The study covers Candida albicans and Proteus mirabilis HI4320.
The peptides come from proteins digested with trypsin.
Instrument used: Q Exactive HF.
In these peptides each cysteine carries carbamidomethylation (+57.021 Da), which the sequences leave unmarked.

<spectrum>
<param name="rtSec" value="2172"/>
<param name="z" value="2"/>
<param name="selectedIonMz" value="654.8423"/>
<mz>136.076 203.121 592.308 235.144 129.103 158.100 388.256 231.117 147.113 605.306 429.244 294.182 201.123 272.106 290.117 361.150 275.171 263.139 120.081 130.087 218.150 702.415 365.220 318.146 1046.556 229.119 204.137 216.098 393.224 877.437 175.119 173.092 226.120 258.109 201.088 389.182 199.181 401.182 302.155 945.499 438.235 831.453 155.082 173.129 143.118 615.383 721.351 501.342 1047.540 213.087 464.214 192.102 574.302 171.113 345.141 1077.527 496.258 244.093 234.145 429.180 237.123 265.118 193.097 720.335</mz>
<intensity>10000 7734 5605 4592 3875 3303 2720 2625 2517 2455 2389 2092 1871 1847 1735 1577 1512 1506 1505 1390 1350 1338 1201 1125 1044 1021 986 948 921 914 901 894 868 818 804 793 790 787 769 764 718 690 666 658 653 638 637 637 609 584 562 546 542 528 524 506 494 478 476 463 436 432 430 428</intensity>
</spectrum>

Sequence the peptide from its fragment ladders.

The precursor sits at m/z 654.8423 with charge 2+, so the neutral mass is 1307.670 Da.

y series read C-terminus first; origin at water plus a proton (19.018):
y1 147.113: +128.095 = K
y2 218.150: +71.037 = A
y4 388.256: +170.106 = a gap that may be A + V, or G + L/I (this step gives no order)
y5 501.342: +113.086 = L/I
y6 615.383: +114.041 = N
y7 702.415: +87.032 = S
y8 831.453: +129.038 = E
y9 945.499: +114.046 = N
y10 1046.556: +101.057 = T
What is left from the last y ion to MH+: 262.12 = a gap that may be V + Y (this step gives no order)

Sequence with mass gaps: {262.12}TNESNL{170.106}AK. Each L may be isoleucine.

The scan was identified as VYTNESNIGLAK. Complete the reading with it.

The gap of 262.12 is VY, calculated 262.132.
The gap of 170.106 is GL, calculated 170.106.
Peptide mass: 1307.672 Da (calculated).

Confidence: 99%
Assignments: 129.103 y1-H2O, 130.087 y1-NH3, 136.076 imm. Y, 147.113 y1, 201.123 y2-NH3, 218.150 y2, 235.144 a2, 263.139 b2, 345.141 TNE internal, 388.256 y4, 501.342 y5, 605.306 y11 2+, 615.383 y6, 702.415 y7, 831.453 y8, 945.499 y9, 1046.556 y10
Probable co-eluting peptide: MVAEGVEPGYAGK [z=2] - 231.117 b2, 275.171 y3, 302.155 b3, 438.235 y4, 592.308 y6, 721.351 y7, 877.437 y9, 1077.527 y11